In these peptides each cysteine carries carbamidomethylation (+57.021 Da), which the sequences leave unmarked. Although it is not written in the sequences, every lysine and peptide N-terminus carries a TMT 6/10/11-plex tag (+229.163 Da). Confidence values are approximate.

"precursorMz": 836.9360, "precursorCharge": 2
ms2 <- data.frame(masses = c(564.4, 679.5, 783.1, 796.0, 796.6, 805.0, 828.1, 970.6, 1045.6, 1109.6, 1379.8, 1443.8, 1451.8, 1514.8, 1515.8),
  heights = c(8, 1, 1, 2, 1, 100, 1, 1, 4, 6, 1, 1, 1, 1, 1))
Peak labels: 564.4 y3, 679.5 y4, 1109.6 b7
Sequence: PM(ox)TQYQDTSK (85%)
PTMs: oxidation on M2
Elemental formula: C66[13C]8H119N15[15N]2O24S
Calculated mass: 1671.8544 Da
Error: +1.8 ppm
Share of listed intensity explained: 11%
Bonds covered: 2 of 9
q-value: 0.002
From protein: Survival of motor neuron-related-splicing factor 30 (SMNDC1, O75940)
Species: Homo sapiens
Residues the ladder does not order: P1-Q6, T8-K10

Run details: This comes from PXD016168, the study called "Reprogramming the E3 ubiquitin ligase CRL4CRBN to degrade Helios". The sample was prepared from Homo sapiens. Experimental condition: run type: fraction series; strain: Jurkat; material: cells; health: T-cell acute lymphoblastic leukemia cell line; time: 4 hours; tmt channels: vehicle (DMSO) x3, ALV1 1 µM, ALV2 1 µM; fraction: 12. The digestion used trypsin. Fragmentation was carried out by CID, with Orbitrap Fusion Lumos as the instrument. Expect fragment mass errors of up to 0.5 m/z.